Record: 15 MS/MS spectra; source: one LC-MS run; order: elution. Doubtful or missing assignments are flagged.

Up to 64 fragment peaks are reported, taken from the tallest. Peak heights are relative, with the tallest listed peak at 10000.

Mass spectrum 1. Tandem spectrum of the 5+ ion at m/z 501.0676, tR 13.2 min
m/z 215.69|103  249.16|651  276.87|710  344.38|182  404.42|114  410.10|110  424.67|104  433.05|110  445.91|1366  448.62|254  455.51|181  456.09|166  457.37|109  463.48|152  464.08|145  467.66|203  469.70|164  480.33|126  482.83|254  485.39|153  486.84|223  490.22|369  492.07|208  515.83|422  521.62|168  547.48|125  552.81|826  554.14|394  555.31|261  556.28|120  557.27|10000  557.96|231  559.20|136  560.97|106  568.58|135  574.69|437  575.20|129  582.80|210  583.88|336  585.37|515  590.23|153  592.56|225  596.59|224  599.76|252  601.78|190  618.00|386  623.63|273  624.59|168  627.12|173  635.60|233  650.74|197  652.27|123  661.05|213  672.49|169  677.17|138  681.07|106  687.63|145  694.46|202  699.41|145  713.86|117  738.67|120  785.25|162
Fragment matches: no assignments
Proposed peptides: not identified

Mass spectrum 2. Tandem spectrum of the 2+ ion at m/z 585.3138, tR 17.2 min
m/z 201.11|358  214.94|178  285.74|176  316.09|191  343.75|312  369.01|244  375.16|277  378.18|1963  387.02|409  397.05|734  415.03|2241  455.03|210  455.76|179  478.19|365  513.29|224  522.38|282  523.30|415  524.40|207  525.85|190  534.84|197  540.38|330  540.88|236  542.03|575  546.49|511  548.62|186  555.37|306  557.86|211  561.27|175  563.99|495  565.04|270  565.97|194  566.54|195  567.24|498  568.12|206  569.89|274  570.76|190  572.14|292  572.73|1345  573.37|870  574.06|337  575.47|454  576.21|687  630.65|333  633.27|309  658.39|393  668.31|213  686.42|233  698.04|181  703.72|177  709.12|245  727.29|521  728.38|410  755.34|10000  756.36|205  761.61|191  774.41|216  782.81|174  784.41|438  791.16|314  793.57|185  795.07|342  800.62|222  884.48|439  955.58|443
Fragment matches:
375.16  y3
378.18  y7^2
397.05  b4-18
415.03  b4
658.39  y6
755.34  y7
756.36  y7 isotope
884.48  y8
955.58  y9
Proposed peptides:
#1 VDAEPPSVTVR	0.80

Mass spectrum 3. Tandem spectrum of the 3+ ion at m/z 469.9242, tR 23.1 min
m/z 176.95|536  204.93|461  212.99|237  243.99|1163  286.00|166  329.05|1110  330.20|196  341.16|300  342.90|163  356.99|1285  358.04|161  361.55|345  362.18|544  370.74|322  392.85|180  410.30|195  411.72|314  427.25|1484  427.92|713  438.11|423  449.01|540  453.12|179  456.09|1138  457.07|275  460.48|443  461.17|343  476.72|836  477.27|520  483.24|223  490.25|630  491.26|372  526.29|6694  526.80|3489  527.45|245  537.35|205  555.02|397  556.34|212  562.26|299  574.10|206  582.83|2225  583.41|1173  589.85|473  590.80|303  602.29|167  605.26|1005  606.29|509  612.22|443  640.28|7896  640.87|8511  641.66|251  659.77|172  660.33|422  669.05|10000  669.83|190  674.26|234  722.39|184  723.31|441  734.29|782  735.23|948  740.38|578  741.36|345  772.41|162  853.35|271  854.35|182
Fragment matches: no assignments
Proposed peptides: unknown

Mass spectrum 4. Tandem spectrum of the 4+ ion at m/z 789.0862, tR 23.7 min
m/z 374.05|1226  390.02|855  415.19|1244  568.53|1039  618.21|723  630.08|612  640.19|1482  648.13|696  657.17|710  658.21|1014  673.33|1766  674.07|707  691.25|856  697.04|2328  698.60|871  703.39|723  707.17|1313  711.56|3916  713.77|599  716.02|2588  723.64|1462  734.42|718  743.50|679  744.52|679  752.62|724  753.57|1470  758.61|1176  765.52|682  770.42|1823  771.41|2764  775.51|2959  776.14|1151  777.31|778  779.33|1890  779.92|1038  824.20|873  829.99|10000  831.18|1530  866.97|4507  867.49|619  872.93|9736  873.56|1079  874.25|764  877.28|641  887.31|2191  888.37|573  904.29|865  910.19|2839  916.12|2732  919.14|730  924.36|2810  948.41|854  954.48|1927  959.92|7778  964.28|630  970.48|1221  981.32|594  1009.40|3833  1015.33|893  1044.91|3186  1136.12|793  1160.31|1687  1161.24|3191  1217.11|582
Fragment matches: no assignments
Proposed peptides: unassigned

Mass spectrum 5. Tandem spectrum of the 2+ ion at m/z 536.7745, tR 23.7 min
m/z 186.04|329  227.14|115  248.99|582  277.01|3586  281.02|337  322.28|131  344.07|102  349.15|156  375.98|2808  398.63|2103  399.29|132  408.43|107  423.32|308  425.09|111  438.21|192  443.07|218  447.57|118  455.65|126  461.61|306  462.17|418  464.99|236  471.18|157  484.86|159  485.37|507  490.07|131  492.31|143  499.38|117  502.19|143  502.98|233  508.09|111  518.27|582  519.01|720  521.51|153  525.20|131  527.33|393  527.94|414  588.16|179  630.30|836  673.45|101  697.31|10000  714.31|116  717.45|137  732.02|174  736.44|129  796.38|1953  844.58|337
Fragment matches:
248.99  a2
277.01  b2
375.98  b3
398.63  y7^2
697.31  y6
796.38  y7
Proposed peptides:
#1 FEVPDPNVR	0.55

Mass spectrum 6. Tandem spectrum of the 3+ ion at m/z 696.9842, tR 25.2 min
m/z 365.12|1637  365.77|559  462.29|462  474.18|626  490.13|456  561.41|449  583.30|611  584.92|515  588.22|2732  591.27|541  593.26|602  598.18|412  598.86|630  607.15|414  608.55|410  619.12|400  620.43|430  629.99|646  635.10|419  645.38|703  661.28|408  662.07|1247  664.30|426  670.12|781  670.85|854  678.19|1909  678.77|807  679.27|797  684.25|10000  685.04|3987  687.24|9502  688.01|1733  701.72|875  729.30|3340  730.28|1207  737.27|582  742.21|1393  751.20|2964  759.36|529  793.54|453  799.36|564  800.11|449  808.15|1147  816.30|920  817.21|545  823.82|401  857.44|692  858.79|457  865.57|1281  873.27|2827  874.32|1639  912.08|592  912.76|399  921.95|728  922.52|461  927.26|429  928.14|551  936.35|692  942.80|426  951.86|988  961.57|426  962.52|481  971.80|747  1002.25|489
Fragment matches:
474.18  y4
588.22  y5
678.19  y18^3
687.24  y6
701.72  b13^2
751.20  b14^2
808.15  b15^2
857.44  y8
951.86  y17^2
Proposed peptides:
#1 GEDAYTHLDDDGLVNPETK	0.95
PTMs: none | Calculated mass: 2087.9284 Da | Mass error: +1.2 ppm | Bond coverage: 6 of 18 | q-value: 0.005 | From protein: DNA-directed RNA polymerase subunit Rpo2C (rpo2C, P0CX03)

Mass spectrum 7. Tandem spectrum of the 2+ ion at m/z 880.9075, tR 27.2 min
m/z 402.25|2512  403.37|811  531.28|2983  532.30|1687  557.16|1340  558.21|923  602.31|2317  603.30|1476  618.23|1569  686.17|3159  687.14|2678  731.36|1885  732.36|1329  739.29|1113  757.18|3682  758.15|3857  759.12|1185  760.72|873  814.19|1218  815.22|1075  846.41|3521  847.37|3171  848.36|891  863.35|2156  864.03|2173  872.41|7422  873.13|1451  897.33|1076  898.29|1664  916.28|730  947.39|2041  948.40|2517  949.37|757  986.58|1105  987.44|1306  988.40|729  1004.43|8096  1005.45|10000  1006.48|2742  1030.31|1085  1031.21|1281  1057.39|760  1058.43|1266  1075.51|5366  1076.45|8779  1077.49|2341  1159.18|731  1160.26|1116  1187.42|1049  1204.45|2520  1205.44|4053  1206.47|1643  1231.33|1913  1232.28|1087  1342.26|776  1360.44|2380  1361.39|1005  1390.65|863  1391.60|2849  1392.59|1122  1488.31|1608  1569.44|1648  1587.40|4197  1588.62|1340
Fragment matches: no assignments
Proposed peptides: not identified

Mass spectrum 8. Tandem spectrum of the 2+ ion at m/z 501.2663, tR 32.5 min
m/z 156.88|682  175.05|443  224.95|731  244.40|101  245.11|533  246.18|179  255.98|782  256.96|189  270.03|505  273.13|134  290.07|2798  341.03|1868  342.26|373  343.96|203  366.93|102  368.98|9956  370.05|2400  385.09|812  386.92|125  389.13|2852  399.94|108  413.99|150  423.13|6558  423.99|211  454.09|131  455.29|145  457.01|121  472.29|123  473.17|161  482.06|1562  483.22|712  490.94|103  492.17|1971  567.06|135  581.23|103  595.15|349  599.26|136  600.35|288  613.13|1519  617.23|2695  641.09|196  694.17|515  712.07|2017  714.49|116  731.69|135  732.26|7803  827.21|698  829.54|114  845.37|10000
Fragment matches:
175.05  y1
270.03  b3
290.07  y2
385.09  b4
389.13  y3
423.13  y7^2
482.06  b5-18
492.17  p-18^2
595.15  b6-18
613.13  b6
617.23  y5
694.17  b7-18
732.26  y6
827.21  b8
845.37  y7
Proposed peptides:
#1 GVLDDLVDR	0.98
PTMs: none | Calculated mass: 1000.5189 Da | Mass error: -0.9 ppm | Bond coverage: 6 of 8 | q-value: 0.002 | From protein: ABCE1 family ribosome recycling factor (rli, Q9HMC1)

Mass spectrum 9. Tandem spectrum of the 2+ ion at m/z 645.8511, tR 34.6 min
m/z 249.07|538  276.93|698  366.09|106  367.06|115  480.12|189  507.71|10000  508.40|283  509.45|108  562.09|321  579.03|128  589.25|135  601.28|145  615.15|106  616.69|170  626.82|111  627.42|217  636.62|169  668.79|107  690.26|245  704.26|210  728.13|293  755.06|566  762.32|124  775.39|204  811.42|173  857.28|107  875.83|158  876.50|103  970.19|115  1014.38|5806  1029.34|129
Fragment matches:
249.07  a2
276.93  b2
507.71  y9^2
690.26  y6
1014.38  y9
Proposed peptides:
#1 LYPNLDTLVDK	0.75

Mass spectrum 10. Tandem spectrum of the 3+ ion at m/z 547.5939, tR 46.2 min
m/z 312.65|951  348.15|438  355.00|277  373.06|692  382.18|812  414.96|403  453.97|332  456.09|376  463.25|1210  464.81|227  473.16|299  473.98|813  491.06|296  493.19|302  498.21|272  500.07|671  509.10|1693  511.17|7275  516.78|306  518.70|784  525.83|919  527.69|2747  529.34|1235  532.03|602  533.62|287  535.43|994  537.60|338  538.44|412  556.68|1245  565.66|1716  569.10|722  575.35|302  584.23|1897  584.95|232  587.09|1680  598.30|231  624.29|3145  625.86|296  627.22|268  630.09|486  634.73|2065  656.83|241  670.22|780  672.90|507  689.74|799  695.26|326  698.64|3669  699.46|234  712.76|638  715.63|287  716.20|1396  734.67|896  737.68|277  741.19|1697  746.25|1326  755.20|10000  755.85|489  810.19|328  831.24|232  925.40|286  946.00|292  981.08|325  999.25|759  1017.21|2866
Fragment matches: no assignments
Proposed peptides: unassigned

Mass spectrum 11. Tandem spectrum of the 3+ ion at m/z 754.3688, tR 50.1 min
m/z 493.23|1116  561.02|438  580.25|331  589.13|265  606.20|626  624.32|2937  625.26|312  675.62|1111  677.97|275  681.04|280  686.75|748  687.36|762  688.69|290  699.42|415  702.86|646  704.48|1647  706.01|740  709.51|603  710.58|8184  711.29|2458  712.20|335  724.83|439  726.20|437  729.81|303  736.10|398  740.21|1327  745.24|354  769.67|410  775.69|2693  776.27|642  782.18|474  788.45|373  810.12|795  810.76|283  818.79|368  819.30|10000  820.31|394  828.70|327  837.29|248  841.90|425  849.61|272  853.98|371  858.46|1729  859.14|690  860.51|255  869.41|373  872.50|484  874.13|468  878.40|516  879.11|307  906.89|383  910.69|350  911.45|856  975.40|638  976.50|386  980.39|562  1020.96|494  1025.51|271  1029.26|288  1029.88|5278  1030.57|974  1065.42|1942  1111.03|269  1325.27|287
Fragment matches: no assignments
Proposed peptides: no peptide assigned

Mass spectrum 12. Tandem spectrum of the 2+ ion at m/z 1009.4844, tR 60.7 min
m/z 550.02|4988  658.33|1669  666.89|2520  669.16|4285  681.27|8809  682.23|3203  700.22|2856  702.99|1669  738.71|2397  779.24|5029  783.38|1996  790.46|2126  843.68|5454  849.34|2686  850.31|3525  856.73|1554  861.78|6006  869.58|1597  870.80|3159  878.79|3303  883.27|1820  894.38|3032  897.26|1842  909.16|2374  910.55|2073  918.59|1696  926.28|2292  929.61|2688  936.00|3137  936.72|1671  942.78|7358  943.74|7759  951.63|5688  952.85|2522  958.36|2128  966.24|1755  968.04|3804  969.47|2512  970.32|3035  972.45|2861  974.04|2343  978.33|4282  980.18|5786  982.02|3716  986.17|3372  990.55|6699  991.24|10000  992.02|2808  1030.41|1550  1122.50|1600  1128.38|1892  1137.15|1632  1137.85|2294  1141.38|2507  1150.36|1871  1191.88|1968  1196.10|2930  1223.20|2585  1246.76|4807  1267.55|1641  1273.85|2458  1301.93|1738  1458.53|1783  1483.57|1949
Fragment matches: no assignments
Proposed peptides: unassigned

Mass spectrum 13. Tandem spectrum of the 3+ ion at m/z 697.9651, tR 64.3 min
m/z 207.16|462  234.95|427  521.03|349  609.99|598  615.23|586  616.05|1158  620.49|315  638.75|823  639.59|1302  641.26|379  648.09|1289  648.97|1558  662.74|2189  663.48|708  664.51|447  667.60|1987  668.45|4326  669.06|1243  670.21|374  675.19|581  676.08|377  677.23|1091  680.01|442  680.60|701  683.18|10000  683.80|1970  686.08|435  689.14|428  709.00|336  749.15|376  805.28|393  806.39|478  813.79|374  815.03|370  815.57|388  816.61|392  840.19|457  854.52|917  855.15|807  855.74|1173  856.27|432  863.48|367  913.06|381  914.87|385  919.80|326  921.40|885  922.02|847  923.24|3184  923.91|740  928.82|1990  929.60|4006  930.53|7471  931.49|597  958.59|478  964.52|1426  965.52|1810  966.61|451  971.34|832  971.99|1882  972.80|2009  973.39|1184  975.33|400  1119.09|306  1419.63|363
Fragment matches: no assignments
Proposed peptides: none found

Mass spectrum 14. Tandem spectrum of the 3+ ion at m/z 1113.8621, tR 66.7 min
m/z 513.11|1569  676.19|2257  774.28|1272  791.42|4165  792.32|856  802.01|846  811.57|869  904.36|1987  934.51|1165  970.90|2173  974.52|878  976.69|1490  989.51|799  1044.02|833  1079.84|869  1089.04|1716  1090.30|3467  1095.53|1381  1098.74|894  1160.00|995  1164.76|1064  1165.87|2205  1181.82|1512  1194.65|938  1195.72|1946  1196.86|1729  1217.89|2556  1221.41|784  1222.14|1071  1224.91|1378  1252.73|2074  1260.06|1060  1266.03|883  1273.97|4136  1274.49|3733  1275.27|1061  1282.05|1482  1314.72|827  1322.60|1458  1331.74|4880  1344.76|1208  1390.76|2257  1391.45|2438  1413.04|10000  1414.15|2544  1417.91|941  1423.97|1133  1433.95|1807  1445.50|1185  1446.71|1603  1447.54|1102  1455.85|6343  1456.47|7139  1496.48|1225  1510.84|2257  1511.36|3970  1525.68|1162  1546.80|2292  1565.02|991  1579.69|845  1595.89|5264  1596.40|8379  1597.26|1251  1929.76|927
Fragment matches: no assignments
Proposed peptides: unassigned

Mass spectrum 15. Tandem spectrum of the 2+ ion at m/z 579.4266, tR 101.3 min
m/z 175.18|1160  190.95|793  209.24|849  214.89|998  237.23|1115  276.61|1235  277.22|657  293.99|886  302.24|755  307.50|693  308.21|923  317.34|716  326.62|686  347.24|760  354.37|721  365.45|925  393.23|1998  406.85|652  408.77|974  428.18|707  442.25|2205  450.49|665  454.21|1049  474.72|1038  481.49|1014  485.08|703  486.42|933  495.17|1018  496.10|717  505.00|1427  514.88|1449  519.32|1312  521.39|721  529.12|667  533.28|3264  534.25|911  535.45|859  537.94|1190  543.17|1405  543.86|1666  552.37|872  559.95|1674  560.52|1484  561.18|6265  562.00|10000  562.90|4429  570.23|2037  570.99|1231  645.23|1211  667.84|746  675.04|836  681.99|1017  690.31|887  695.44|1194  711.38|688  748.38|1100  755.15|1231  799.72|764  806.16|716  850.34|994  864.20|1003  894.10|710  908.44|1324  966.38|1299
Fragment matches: no assignments
Proposed peptides: no confident match

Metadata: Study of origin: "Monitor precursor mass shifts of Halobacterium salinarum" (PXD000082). Organisms in this study: Halobacterium salinarum and Homo sapiens. Conditions of this sample: strain: NRC-1; material: gas vesicle-depleted cell lysate; medium: complex Halobacterium medium with trace metals (CM+). The proteins underwent trypsin digestion. Instrument: LTQ Orbitrap; fragmentation: CID. Low-resolution MS/MS; allow 0.5 m/z on fragment masses.